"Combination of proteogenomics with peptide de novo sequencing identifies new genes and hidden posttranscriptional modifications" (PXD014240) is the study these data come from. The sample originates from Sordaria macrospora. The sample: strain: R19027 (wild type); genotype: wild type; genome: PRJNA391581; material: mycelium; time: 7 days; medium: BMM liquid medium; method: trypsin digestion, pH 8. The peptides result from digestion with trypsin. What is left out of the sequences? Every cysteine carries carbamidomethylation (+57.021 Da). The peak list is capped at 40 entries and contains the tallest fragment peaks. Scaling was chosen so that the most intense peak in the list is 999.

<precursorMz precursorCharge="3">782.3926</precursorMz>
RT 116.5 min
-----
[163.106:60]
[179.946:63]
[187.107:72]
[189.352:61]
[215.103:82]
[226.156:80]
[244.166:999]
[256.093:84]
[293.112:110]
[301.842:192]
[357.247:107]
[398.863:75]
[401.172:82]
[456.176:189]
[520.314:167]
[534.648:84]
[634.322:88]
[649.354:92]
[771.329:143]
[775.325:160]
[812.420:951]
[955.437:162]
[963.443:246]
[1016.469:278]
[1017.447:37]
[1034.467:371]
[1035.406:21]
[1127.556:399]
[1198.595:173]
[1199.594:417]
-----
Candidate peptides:
1) VDGESGFTLGALADSLYEYLPK (confidence 99%)
Modifications: none
Calculated mass: 2344.1475 Da
Precursor error: +3.6 ppm
Explained intensity: 75%
Cleavages seen: 11 of 21
Source protein: alpha-1,2-Mannosidase (SMACR_07614, A0A8S8ZTA3)
Location: 315-336
Protein's organism: Sordaria macrospora
Measured neutral mass: 2344.156 Da
Identified fragments: y2+ (244.166); y6+ (812.420); y9+ (1127.556); b11+ (1034.467); b11-H2O+ (1016.469); b10+ (963.443); YEY internal (456.176); y10+ (1198.595); y4+ (520.314); b8-H2O+ (775.325); YE internal (293.112); y3+ (357.247); y5+ (649.354); b4+ (401.172); b2+ (215.103); y2-H2O+ (226.156); a2+ (187.107)